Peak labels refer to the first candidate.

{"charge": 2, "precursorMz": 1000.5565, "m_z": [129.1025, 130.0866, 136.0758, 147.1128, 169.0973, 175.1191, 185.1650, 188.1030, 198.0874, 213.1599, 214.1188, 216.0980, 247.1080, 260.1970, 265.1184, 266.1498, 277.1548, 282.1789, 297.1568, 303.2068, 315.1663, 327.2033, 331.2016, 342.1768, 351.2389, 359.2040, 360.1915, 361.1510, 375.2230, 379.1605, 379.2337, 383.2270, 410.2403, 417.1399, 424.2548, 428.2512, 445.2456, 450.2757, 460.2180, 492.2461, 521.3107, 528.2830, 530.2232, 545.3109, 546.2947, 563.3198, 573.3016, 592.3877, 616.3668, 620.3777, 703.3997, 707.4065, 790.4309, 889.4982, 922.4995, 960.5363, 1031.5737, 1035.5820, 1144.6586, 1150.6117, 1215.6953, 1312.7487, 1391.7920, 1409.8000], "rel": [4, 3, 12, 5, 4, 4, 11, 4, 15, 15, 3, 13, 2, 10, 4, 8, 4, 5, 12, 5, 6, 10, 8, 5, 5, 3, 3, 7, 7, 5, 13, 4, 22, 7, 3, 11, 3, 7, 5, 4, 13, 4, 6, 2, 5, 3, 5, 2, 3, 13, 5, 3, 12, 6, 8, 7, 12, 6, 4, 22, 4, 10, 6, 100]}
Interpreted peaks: 147.11 y1 +K, 260.20 y2 +L, 375.22 y3 +D, 616.37 y6 +GAI, 703.40 y7 +S, 790.43 y8 +S, 889.50 y9 +V, 960.54 y10 +A, 1031.57 y11 +A, 1144.66 y12 +I, 1215.70 y13 +A, 1312.75 y14 +P, 1409.80 y15 +P, 213.16 b2 +IV, 327.20 b3 +N, 428.25 b4 +T, 129.10 y1-18, 130.09 y1-17, 1391.79 y15-18, 410.24 b4-18, 573.30 b5-18, 185.17 a2, 169.10 int. PA, 188.10 int. NT-28, 198.09 int. NT-18, 214.12 int. VN, 216.10 int. NT, 247.11 int. TY-18, 265.12 int. TY, 266.15 int. PPA, 282.18 int. PAI, 297.16 int. VNT-18, 315.17 int. VNT, 361.15 int. NTY-18, 379.16 int. NTY, 379.23 int. PPAI, 424.25 int. PAIAA, 521.31 int. PPAIAA, 136.08 Y immonium
Proposed sequence: IVNTYPPAIAAVSSGAIDLK, 0.99
PTMs: none
Elemental formula: C91H150N22O28
Calculated monoisotopic mass: 1999.0990 Da
Matched intensity: 74%
Neutral mass: 1999.098 Da
Residues the ladder does not order: I1-V2, G15-I17

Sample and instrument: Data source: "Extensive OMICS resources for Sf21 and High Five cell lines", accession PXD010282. Species listed for the study: Spodoptera frugiperda and Trichoplusia ni. Enzymatic digestion was performed using trypsin. Peaks come from MaxQuant's processed lists, in which most multiply charged fragments are given as 1+.